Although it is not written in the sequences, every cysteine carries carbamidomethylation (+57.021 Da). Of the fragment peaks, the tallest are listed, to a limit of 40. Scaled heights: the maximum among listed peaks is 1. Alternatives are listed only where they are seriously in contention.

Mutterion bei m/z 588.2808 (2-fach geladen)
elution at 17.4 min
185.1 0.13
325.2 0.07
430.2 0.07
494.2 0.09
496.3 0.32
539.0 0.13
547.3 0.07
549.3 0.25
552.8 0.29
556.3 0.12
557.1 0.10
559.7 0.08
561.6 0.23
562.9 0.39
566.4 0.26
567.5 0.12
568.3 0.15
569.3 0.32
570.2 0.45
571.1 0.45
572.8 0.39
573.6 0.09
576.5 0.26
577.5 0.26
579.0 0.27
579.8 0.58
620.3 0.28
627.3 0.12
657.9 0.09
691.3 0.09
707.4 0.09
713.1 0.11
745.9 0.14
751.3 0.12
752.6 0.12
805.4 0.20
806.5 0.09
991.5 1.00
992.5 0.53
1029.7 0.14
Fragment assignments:
185.1  b2
496.3  y10^2+
549.3  y5
552.8  y11^2+
556.3  b6
579.8  precursor-H2O^2+
620.3  y6
627.3  b7
691.3  y7
805.4  y8
806.5  y8 isotope
991.5  y10
992.5  y10 isotope
Proposed peptide: AIGENAADSAEK (0.99)
Chemical formula: C47H78N14O21
Theoretical neutral mass: 1174.5466 Da
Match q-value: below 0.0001
Measured neutral mass: 1174.547 Da

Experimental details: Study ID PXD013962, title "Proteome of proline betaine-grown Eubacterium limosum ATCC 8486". The sample comes from Eubacterium limosum. Experimental condition: strain: ATCC 8486; material: cells; medium: defined medium with 50 mM proline betaine; treatment: growth substrate proline betaine. Proteins were digested with trypsin. The mass spectrometer was Orbitrap Fusion. Fragments were measured at unit resolution, so match them within 0.5 m/z.